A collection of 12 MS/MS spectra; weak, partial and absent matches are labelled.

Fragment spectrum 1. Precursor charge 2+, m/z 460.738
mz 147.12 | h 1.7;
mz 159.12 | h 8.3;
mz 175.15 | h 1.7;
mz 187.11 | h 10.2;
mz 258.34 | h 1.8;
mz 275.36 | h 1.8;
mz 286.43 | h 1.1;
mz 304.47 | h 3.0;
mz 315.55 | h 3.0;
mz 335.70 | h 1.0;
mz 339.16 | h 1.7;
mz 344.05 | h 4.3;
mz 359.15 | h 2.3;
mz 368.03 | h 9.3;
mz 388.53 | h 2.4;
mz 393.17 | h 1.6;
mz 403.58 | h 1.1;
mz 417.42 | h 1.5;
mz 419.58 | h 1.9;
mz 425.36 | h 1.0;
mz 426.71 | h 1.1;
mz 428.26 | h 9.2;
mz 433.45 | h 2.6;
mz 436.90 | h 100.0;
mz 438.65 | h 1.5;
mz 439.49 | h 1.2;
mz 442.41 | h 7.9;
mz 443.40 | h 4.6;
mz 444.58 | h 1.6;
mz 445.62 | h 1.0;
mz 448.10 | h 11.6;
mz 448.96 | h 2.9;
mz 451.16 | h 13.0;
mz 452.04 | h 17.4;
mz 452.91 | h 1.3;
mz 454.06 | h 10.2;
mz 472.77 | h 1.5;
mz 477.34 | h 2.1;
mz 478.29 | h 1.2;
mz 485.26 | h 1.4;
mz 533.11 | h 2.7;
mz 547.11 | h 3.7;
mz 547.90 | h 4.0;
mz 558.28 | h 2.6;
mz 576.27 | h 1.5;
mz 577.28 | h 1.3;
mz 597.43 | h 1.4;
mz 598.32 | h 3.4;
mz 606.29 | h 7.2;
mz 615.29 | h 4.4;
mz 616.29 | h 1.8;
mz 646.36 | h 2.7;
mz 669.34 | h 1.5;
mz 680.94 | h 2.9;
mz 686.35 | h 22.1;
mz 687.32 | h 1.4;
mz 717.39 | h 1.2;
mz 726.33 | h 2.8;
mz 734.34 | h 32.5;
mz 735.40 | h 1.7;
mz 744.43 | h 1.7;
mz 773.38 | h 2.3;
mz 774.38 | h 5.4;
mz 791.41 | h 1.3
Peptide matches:
- GEKDKESK (confidence 55%)
Explained peaks:
ion	m/z
a2	159.12
b2	187.11
y6++	368.03
precursor-H2O++	452.04
b5	558.28
y5	606.29
y6	734.34
y6 M+1	735.40
b7	774.38

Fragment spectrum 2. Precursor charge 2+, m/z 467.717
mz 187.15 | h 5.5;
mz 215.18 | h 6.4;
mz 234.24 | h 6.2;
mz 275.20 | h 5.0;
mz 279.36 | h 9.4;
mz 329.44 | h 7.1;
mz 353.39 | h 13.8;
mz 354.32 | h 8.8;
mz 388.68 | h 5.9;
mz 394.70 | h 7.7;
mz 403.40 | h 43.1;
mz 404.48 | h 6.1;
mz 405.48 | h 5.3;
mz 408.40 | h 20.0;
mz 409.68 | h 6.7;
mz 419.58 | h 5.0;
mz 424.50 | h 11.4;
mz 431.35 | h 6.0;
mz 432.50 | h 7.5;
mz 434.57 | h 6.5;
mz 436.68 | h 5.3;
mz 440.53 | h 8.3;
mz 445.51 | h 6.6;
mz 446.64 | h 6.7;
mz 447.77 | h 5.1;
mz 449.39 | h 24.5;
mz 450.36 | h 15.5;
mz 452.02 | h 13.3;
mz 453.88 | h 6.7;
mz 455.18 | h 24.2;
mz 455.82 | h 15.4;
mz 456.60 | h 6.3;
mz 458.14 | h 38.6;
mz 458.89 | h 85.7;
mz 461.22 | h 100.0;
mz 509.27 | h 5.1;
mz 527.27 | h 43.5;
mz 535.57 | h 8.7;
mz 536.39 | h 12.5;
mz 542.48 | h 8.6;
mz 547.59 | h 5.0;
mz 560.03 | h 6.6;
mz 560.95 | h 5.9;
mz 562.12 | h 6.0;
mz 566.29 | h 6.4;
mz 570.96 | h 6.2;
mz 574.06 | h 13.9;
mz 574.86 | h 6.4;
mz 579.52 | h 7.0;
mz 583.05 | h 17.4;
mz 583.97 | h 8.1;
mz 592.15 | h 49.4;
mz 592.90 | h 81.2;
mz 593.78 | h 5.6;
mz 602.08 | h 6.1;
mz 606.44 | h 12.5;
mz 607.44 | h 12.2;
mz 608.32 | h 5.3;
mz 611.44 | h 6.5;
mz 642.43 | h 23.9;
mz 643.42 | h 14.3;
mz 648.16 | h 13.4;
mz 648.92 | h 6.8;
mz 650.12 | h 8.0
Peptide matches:
- (+42.01)-SYDPTGPR (confidence 70%)
Explained peaks:
ion	m/z
b2-H2O	275.20
y3	329.44
y7++	403.40
b3	408.40
precursor-H2O++	458.89
y5	527.27
b5	606.44
y6	642.43

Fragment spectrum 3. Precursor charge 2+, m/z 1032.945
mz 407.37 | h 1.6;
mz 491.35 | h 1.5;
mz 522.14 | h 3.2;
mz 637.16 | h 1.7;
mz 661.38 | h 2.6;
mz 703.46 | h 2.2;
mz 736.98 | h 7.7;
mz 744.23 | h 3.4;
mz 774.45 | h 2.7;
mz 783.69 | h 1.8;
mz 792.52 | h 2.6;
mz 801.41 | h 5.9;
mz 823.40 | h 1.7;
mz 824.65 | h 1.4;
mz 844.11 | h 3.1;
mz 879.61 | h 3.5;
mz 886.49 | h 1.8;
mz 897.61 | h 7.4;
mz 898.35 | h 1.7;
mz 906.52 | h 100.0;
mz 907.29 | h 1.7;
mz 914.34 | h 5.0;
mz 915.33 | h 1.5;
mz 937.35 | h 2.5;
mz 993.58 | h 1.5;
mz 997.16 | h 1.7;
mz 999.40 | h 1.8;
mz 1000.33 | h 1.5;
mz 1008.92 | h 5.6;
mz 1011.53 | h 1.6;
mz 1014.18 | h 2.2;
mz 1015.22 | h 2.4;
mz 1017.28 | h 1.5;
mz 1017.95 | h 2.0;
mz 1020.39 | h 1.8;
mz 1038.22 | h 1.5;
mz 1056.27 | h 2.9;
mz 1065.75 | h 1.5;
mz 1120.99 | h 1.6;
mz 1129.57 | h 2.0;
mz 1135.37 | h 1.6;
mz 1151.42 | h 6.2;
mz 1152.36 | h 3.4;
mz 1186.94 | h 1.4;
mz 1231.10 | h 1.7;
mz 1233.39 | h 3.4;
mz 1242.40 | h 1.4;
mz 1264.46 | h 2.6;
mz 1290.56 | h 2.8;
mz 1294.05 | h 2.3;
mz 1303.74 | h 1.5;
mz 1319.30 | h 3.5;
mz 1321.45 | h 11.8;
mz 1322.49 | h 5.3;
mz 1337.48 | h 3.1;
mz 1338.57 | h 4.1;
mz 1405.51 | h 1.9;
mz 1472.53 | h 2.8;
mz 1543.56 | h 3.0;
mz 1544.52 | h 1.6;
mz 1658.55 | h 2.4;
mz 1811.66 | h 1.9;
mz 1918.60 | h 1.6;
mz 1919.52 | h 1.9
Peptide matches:
- C(+45.99)SDYQMGVDVRKTEEMK (confidence 45%)
Explained peaks:
ion	m/z
b6	774.45
b14	1658.55

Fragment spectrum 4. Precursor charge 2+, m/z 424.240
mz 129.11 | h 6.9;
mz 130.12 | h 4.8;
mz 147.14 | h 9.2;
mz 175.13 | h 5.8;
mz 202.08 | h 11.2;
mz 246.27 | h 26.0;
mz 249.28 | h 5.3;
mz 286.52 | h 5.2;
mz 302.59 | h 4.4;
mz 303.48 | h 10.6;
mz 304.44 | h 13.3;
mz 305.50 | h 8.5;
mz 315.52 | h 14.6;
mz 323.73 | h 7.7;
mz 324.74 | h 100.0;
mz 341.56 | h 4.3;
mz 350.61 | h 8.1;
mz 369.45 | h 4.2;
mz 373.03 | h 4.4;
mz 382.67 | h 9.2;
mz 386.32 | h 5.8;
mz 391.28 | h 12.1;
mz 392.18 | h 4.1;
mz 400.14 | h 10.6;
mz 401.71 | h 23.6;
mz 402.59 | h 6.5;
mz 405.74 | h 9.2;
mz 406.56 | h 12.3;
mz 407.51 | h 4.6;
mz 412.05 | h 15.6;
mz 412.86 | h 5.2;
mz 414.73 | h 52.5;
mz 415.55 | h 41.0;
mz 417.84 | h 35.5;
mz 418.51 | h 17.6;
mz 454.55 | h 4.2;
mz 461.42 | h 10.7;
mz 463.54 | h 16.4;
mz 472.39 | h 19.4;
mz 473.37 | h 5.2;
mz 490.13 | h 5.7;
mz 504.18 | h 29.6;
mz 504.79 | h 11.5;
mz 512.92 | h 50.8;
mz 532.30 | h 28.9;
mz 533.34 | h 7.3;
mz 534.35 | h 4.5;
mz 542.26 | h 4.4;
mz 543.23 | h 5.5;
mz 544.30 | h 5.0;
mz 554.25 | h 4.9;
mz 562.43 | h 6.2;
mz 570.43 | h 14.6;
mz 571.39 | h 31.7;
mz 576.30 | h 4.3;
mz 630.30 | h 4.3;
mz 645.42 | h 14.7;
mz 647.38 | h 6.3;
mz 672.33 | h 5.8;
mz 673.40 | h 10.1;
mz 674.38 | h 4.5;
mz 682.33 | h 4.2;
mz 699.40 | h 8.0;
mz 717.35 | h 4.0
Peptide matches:
- ERTRSAK (confidence 60%)
Explained peaks:
ion	m/z
y1-H2O	129.11
y1	147.14
y4	461.42
b4	543.23
y5	562.43
b5	630.30

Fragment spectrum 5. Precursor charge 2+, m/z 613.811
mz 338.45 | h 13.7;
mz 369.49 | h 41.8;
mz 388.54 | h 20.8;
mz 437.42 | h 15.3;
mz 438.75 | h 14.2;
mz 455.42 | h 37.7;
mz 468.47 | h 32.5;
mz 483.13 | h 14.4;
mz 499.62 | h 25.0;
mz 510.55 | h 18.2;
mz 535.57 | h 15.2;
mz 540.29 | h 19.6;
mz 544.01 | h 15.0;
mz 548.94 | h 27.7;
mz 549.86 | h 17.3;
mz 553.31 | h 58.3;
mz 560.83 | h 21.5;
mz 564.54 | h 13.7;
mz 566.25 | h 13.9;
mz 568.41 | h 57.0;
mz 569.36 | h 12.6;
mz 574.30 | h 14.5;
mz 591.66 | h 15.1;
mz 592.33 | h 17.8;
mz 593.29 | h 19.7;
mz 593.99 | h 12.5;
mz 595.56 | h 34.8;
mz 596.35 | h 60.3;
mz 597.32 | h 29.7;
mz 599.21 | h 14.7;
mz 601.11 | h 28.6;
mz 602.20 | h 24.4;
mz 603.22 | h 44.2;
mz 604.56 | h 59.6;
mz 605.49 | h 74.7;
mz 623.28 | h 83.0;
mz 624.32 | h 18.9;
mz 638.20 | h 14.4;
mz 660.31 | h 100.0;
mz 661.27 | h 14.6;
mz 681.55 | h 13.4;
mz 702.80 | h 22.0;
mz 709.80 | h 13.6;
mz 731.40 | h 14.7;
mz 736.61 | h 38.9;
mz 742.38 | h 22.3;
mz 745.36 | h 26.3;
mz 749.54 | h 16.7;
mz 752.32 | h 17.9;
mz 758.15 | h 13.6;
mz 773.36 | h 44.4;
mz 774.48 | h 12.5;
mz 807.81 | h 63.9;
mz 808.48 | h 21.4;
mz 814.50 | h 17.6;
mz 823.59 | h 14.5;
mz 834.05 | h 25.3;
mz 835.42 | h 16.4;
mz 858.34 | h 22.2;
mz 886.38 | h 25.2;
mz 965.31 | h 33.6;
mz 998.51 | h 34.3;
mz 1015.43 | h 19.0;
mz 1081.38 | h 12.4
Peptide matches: no peptide assigned

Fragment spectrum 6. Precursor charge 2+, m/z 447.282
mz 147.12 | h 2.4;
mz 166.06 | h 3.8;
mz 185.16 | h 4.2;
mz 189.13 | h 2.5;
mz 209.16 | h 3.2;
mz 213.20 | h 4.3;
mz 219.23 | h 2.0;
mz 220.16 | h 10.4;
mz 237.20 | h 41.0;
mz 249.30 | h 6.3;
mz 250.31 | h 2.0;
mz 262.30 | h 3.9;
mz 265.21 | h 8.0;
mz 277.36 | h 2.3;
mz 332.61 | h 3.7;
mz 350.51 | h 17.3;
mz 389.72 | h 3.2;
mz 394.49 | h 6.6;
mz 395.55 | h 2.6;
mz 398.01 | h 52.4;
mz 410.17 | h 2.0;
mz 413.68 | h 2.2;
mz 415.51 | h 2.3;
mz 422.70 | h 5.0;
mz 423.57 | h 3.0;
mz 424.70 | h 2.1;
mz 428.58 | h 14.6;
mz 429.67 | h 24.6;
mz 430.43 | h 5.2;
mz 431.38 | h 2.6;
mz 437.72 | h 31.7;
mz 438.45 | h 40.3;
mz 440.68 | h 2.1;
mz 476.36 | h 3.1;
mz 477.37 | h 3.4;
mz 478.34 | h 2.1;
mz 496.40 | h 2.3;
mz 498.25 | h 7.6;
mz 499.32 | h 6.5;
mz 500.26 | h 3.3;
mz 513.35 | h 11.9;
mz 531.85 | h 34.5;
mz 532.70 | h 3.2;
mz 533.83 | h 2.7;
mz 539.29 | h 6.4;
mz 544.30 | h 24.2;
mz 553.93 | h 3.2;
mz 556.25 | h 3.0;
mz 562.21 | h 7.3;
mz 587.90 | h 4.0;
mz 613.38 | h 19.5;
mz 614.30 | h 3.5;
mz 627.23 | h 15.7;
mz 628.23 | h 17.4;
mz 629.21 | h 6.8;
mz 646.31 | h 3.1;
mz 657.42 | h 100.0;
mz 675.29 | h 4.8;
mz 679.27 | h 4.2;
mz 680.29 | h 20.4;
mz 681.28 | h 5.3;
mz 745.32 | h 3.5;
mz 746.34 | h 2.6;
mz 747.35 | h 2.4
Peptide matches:
- VHLVLNAK (confidence 60%)
Explained peaks:
ion	m/z
y1	147.12
a2	209.16
b2-H2O	219.23
b2	237.20
y7++	398.01
precursor-H2O++	438.45
y5	544.30
y6	657.42

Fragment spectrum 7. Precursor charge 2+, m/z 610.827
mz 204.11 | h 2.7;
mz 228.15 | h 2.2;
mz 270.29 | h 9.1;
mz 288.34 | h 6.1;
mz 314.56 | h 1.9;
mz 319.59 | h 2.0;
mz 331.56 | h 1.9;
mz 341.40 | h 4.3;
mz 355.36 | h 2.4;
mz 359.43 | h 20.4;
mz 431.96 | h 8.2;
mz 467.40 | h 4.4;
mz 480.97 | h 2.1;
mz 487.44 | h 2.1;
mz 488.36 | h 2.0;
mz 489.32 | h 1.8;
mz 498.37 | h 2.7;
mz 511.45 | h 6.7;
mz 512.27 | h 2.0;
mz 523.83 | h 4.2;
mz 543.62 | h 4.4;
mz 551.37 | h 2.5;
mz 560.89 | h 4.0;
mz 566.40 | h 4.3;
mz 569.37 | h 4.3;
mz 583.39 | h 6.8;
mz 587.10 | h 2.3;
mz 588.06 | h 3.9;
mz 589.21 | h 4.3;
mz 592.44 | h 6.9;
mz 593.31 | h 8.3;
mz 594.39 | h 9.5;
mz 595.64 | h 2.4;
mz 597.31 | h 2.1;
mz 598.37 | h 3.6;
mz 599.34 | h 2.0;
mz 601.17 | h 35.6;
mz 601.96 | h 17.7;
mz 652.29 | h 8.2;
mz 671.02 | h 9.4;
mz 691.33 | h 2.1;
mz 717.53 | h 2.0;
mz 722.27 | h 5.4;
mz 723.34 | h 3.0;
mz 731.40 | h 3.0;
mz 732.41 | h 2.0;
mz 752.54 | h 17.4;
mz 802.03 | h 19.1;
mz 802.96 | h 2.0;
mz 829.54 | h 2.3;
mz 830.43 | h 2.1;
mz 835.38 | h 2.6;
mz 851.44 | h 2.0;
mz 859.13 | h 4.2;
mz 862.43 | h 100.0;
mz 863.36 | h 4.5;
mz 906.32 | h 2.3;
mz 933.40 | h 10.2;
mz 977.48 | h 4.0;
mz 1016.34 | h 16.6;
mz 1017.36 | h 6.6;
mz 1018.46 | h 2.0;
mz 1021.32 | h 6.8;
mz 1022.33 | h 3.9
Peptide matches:
- SSLAPLPSAYSK (confidence 30%)
Explained peaks:
ion	m/z
b3-H2O	270.29
b4	359.43
y8++	431.96
b6-H2O	551.37
b6	569.37
y6	652.29
y8	862.43
y8 M+1	863.36
y9	933.40

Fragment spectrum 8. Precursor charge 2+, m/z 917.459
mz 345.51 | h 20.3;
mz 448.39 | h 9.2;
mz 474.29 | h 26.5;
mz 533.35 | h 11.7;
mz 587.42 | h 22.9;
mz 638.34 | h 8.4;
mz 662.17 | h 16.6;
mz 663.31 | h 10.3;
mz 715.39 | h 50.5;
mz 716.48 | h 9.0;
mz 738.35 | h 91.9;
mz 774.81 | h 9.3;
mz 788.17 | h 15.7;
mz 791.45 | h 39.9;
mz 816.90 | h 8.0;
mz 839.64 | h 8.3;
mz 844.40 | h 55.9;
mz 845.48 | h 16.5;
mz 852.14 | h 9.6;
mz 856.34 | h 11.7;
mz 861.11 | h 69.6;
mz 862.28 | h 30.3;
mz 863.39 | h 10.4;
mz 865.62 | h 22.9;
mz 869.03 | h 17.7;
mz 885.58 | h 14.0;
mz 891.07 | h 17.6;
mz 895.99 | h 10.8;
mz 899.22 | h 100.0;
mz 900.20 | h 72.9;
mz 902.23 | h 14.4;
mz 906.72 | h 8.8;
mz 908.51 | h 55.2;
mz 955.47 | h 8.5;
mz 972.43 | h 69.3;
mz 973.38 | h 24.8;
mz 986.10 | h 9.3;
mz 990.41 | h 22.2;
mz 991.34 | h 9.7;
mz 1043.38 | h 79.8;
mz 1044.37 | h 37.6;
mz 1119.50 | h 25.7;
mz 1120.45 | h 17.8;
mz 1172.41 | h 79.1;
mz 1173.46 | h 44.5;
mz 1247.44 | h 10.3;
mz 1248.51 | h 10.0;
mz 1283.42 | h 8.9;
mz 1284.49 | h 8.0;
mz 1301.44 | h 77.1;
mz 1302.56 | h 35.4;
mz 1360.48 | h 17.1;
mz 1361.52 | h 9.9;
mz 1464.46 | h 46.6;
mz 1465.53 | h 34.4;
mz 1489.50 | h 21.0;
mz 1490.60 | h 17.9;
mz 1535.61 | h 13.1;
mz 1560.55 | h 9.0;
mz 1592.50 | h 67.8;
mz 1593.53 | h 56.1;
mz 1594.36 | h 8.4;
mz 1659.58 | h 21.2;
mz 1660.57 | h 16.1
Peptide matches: not identified

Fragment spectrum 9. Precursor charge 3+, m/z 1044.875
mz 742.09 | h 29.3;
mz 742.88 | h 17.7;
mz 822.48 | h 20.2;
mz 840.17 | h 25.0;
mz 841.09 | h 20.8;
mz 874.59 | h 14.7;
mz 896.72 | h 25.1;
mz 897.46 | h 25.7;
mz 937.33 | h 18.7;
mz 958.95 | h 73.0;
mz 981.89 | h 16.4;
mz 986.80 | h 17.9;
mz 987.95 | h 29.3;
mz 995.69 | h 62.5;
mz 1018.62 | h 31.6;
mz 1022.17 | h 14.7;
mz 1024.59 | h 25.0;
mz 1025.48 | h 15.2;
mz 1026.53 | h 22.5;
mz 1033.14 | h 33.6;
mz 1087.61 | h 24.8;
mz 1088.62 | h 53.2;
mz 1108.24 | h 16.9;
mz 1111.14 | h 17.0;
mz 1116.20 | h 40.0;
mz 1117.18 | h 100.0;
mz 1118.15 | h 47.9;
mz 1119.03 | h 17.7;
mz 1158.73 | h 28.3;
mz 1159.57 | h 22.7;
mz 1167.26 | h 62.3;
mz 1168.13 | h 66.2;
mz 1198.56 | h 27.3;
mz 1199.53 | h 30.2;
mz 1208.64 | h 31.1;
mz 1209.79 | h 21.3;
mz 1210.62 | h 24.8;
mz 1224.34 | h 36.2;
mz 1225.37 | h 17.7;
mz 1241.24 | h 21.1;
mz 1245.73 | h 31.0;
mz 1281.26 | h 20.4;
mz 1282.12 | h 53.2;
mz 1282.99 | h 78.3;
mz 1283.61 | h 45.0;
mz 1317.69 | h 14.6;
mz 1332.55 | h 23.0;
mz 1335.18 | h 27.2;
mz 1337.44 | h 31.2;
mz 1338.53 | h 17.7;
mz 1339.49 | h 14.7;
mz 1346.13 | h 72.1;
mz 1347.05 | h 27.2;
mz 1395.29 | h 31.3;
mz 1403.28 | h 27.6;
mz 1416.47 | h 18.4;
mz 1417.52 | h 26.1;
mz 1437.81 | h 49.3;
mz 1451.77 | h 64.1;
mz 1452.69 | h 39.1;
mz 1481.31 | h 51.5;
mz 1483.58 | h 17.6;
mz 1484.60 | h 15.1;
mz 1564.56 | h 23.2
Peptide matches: no peptide assigned

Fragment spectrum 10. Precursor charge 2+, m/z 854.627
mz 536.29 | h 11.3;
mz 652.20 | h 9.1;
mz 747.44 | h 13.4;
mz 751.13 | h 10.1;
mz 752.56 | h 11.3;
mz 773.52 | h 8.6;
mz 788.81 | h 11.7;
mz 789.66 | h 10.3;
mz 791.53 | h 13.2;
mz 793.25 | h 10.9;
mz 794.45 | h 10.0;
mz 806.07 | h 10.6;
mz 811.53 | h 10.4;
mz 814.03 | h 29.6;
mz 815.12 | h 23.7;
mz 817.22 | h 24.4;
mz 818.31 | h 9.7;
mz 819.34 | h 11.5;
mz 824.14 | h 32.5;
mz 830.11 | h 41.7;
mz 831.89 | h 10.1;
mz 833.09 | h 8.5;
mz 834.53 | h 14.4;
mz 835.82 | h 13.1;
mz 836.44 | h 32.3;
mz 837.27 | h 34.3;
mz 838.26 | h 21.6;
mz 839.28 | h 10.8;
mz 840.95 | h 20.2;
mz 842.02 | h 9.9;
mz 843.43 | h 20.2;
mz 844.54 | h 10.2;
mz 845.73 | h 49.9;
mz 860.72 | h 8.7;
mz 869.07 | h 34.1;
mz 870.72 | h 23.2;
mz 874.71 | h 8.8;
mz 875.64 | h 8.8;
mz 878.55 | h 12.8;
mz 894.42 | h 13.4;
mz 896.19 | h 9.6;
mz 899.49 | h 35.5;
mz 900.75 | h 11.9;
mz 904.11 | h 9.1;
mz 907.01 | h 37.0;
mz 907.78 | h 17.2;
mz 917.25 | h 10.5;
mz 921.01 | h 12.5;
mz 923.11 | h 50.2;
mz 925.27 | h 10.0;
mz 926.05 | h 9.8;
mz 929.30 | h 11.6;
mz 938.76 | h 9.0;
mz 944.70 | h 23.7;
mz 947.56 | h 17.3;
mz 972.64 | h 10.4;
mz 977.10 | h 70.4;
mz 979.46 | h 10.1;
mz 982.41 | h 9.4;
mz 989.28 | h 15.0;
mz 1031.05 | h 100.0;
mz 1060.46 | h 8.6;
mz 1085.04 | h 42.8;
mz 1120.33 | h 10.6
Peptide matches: not identified

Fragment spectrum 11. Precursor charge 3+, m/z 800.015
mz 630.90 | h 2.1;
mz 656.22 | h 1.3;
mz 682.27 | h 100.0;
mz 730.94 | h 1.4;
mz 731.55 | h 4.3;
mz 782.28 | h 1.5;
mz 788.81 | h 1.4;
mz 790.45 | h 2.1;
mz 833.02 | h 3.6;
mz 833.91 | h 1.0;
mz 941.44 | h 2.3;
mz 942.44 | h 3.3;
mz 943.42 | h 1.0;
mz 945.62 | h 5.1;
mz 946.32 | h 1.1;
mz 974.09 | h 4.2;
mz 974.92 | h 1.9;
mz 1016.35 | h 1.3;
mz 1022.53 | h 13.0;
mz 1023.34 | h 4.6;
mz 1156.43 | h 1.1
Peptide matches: none found

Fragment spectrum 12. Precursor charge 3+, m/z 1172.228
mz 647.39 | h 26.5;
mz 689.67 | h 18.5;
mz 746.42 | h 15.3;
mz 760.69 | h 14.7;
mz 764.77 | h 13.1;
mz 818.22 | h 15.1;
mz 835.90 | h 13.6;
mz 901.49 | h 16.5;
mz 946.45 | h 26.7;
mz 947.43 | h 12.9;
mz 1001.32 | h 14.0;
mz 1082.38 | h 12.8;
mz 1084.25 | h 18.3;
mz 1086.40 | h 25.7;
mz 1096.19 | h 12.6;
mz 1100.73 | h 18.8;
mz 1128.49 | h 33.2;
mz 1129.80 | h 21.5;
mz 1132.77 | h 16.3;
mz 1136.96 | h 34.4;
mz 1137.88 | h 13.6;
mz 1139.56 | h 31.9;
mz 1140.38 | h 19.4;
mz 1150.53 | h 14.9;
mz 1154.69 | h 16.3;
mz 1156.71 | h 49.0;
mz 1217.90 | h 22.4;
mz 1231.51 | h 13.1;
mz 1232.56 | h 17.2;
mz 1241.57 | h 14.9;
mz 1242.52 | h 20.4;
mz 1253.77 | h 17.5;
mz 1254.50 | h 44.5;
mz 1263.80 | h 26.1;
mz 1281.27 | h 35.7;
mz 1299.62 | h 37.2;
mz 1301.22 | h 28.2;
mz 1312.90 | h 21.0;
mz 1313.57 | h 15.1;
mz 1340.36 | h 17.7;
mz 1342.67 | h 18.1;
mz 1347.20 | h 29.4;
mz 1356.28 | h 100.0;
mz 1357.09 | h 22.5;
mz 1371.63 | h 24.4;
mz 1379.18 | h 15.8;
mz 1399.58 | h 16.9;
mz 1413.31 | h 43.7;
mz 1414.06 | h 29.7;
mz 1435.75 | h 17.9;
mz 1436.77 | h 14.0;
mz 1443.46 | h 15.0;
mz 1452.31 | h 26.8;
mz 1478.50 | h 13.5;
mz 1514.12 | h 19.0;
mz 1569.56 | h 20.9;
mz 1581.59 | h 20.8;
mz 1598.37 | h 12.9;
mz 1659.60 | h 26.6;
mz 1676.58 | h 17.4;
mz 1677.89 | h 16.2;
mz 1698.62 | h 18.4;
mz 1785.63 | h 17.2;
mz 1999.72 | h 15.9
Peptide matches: unidentified

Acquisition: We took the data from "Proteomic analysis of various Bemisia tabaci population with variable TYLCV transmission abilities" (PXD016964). Sample source (organism): Bemisia tabaci. Experimental condition: material: whole adult insects; medium: cotton seedlings. Proteins were digested with trypsin. Acquired on LTQ Orbitrap Velos. Fragment masses are of low resolution, good to about 0.5 m/z.